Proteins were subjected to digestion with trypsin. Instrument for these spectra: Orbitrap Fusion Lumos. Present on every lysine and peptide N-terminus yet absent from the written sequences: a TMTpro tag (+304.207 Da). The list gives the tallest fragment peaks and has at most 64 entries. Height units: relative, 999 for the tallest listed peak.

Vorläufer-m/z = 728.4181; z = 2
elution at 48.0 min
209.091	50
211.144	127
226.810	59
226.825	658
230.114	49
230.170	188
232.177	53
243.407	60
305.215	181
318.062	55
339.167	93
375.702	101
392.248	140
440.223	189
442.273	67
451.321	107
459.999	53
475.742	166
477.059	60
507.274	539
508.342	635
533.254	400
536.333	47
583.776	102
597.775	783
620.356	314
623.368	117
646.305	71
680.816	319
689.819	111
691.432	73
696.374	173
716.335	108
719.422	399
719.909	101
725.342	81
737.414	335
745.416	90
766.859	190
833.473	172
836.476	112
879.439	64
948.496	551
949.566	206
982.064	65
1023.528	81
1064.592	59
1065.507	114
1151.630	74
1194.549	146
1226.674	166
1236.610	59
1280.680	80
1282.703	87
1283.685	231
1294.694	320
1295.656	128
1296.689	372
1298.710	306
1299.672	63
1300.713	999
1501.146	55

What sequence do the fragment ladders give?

With m/z 728.4181 and charge 2+, the precursor has a neutral mass of 1454.822 Da.

We read the y series from the C-terminus, starting from water plus a proton (19.018):
y1 451.321: +432.303 = K(+304.21)
y2 508.342: +57.021 = G
y3 623.368: +115.026 = D
y4 737.414: +114.046 = N
y5 836.476: +99.062 = V
y6 949.566: +113.090 = L/I
y7 1064.592: +115.026 = D
From the last y ion to the whole peptide (MH+): 391.24 = S with the terminal +304.21

b series, read from the N-terminus, beginning at a proton (1.007):
b1 392.248: +391.241 = S with the terminal +304.21
b2 507.274: +115.026 = D
b3 620.356: +113.082 = L/I
b4 719.422: +99.066 = V
b5 833.473: +114.051 = N
b6 948.496: +115.023 = D
Delta mass, final b ion to full peptide (MH+ minus water): 489.32 = possibly G + K(+304.21)

The matching sequence is SDLVNDGK, which has a calculated mass of 1454.823 Da. The mass differences alone cannot distinguish L from I.

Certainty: 99%
Peak assignments:
m/z 305.215: intact tag
m/z 392.248: b1
m/z 451.321: y1
m/z 507.274: b2
m/z 508.342: y2
m/z 620.356: b3
m/z 623.368: y3
m/z 691.432: a4
m/z 719.422: b4
m/z 719.909: p-NH3²⁺
m/z 737.414: y4
m/z 833.473: b5
m/z 836.476: y5
m/z 948.496: b6
m/z 949.566: y6
m/z 1064.592: y7